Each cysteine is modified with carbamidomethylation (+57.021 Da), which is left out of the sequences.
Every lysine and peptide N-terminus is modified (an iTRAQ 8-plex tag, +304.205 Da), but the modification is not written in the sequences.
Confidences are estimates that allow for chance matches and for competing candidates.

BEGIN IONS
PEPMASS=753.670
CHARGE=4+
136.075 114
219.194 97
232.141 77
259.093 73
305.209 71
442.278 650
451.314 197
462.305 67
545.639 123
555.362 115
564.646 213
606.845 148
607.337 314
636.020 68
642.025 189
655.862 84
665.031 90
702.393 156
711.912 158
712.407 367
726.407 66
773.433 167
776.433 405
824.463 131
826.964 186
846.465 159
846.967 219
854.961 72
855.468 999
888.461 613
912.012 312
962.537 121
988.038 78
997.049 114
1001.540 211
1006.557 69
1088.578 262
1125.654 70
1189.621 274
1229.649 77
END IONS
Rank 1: KSVCEPLQ[Deamidated]TGITSIDAM[Oxidation]IPIGR (prob. 0.60)
Measured neutral mass: 3010.651 Da
Ions assigned: 232.14 y2, 442.28 y4, 462.31 b3^2, 555.36 y5, 606.85 b5^2, 702.39 y6, 711.91 b7^2, 773.43 y7, 776.43 b8^2, 824.46 y8-CH4SO, 826.96 b9^2, 846.47 b10-H2O^2, 846.97 b10-NH3^2, 855.47 b10^2, 888.46 y8, 912.01 b11^2, 962.54 b12^2, 997.05 b13-H2O^2, 1001.54 y9, 1088.58 y10, 1189.62 y11

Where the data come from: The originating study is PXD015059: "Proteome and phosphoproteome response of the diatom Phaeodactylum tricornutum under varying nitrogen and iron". Species sampled: Phaeodactylum tricornutum. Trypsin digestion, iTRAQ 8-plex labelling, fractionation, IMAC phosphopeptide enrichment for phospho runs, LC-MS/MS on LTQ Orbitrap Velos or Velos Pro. The sample: material: cells. Proteolysis: trypsin. Measurements were performed with LTQ Orbitrap Velos as the instrument.